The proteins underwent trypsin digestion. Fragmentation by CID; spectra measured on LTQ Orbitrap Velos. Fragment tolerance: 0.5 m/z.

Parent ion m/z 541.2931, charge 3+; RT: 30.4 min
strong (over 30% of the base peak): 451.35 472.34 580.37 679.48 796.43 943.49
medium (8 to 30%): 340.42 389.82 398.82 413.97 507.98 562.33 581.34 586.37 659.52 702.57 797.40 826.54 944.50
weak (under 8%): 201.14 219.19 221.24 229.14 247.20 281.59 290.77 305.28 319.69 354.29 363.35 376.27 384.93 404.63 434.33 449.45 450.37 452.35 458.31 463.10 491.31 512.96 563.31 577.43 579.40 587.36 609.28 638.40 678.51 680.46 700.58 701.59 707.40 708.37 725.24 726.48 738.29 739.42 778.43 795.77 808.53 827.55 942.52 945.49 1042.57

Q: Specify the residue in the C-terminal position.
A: Lysine, written K.

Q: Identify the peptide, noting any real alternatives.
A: [iTRAQ8plex]-EGM[Oxidation]SAFVEK[iTRAQ8plex], confident, 99%

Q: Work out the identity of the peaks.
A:
y2	580.37
y1	451.35
b6	943.49
b6^2	472.34
b5	796.43
y3	679.48
b5-18^2	389.82
y4	826.54
b6+i	944.50
y2+i	581.34
y4^2	413.97
b5+i	797.40
b5^2	398.82
y2-18	562.33
y3^2	340.42
y3+i	680.46
y1+i	452.35
y4+i	827.55
b4-18^2	354.29
b4-18	707.40
b4	725.24
b3	638.40
b7	1042.57
b5-18	778.43
b7-18^2	512.96
y2^2	290.77
b4^2	363.35
b8-18^2	577.43
y2-18+i	563.31
b2	491.31
b4-18+i	708.37

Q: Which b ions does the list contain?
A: b2, b3, b4, b5, b6 and b7.

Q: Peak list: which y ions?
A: y1, y2, y3 and y4.

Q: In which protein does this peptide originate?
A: Enoyl-CoA hydratase, mitochondrial (Echs1, P14604, Rattus norvegicus), residues 274 to 282.

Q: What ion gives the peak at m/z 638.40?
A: Peak m/z 638.40 -> b3: the first 3 residues (EGM), charge 1+.